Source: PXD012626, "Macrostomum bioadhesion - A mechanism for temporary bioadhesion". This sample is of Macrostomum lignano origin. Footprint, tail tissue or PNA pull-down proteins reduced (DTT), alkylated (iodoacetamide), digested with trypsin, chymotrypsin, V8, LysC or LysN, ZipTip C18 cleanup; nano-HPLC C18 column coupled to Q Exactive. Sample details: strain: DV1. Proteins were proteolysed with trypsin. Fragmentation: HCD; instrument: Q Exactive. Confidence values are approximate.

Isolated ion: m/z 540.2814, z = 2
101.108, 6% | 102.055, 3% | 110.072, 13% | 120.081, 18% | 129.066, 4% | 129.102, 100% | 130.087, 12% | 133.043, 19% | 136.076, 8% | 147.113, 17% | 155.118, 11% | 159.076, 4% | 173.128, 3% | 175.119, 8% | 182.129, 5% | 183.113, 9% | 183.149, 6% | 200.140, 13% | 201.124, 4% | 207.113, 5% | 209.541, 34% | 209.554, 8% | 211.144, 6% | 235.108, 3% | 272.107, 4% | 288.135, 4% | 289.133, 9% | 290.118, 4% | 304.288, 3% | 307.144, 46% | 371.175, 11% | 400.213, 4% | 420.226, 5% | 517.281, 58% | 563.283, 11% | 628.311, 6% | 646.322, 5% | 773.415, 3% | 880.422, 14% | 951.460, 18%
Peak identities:
y1 +K	147.11
y2 +C[Carbamidomethyl]	307.14
y3 +L	420.23
y4 +P	517.28
y5 +E	646.32
y7 +SF	880.42
y8 +A	951.46
b2 +KA	200.14
b5 +SFE	563.28
b7 +PL	773.42
y1-18	129.10
y1-17	130.09
y2-18	289.13
y2-17	290.12
y5-18	628.31
b2-18	182.13
b2-17	183.11
a1	101.11
int. AS	159.08
int. PL-28	183.15
int. SF-28	207.11
int. PL	211.14
int. SF	235.11
int. PLC[Carbamidomethyl]	371.18
imm(E)	102.06
imm(F)	120.08
imm(C(cam))	133.04
Assignment: KASFEPLC[Carbamidomethyl]K 99%
Mods: carbamidomethylation on C8
Elemental formula: C48H78N12O14S
Theoretical neutral mass: 1078.5481 Da
Precursor error: +0.1 ppm
Explained intensity: 80%
Backbone bonds with an ion: 7 of 8
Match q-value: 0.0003
Measured neutral mass: 1078.548 Da